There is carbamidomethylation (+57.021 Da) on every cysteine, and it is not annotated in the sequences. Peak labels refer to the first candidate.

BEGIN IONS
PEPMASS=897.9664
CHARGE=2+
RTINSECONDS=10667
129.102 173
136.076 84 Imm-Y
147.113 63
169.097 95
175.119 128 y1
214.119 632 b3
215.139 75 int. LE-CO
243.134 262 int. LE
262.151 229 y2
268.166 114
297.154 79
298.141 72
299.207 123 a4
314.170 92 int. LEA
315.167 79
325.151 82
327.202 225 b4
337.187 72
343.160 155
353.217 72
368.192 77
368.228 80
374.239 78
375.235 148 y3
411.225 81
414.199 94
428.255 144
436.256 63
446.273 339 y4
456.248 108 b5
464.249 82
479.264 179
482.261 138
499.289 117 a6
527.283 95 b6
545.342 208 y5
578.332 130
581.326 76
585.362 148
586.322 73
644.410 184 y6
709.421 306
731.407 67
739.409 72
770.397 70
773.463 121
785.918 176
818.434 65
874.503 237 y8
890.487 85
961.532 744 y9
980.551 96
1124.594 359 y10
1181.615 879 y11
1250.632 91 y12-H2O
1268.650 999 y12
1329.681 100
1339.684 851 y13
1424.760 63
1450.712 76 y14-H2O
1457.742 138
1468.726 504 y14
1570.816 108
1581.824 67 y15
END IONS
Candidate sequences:
- GGVLEASGYSTEVVALSR	0.99
Modifications: none
Calculated mass: 1793.9159 Da
Cleavages seen: 14 of 17
Protein: Leptin (LEP, P41159)
Residues: 132-149
Taxon: Homo sapiens
Measured neutral mass: 1793.918 Da
Order not fixed by the main ion series: G1-V3, T11-E12

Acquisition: Derived from Homo sapiens. Sample conditions: material: peripheral blood mononuclear cell nuclear extract; treatment: none (nuclear proteome); extract: nuclear extract, FASP digest; method: label-free, UPS2 spike-in. The data were collected using HCD fragmentation.